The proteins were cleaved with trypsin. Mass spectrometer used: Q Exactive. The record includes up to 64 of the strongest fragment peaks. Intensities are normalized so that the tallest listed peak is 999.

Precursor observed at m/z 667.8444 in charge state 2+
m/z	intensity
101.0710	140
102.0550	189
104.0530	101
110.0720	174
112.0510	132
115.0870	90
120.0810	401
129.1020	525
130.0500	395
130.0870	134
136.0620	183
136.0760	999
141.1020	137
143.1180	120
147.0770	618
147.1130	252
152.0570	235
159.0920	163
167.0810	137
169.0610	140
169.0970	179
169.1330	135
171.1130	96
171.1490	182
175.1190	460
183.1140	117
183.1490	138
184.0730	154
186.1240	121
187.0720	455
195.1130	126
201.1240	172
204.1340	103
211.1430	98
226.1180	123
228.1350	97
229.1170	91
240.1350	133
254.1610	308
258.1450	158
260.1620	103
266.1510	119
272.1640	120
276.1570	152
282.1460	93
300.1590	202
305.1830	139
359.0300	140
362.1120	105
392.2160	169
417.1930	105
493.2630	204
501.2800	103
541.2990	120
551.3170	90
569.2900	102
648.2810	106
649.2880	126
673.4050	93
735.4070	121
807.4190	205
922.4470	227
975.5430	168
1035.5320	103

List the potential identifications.
#1 EGILDGSGITSTGK (confident, 99%)

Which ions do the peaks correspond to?
y1: 147.1130
y2: 204.1340
y3: 305.1830
y4: 392.2160
y5: 493.2630
y9: 807.4190
y10: 922.4470
y11: 1035.5320
b2: 187.0720
b3: 300.1590
y1-H2O: 129.1020
y1-NH3: 130.0870
y2-H2O: 186.1240
b2-H2O: 169.0610
b3-H2O: 282.1460
a1: 102.0550
a3: 272.1640
SGI-H2O internal: 240.1350
SGI internal: 258.1450

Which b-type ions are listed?
b2 and b3.

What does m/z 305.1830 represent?
The signal at m/z 305.1830 is annotated y3: the last 3 residues (TGK), charge 1+.

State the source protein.
dihydroxy-acid dehydratase (NCU04579, Q1K658), residues 371 to 384.